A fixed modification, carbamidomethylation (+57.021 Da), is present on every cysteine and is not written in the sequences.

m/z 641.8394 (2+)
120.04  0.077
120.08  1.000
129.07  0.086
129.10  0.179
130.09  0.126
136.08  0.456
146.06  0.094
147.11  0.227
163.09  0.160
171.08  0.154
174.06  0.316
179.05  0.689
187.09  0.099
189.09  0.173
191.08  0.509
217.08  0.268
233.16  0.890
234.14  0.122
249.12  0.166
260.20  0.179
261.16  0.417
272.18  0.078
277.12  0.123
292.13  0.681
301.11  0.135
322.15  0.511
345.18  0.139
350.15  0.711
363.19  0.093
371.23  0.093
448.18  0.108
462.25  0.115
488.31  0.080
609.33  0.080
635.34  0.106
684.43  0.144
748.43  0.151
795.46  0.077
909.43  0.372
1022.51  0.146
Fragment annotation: 120.08 (immonium F) | 129.10 (y1-18) | 130.09 (y1-17) | 147.11 (y1) | 233.16 (a2) | 234.14 (y2) | 261.16 (b2) | 301.11 (internal-DGQ) | 345.18 (y3-18) | 363.19 (y3) | 448.18 (internal-DGQF) | 462.25 (y4) | 609.33 (y5) | 909.43 (y8) | 1022.51 (y9)
Possible peptides: {"LFIDGQFVESK": 0.99}
Modified residues: none | Elemental formula: C60H91N13O18 | Monoisotopic mass: 1281.6605 Da | Error: +2.9 ppm | Share of listed intensity explained: 40% | Bonds covered: 7 of 10

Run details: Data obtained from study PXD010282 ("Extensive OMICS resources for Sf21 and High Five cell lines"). The study covers Spodoptera frugiperda and Trichoplusia ni. Protease for the digest: trypsin. The peak lists were processed by MaxQuant, which moves fragments of known charge to their 1+ m/z.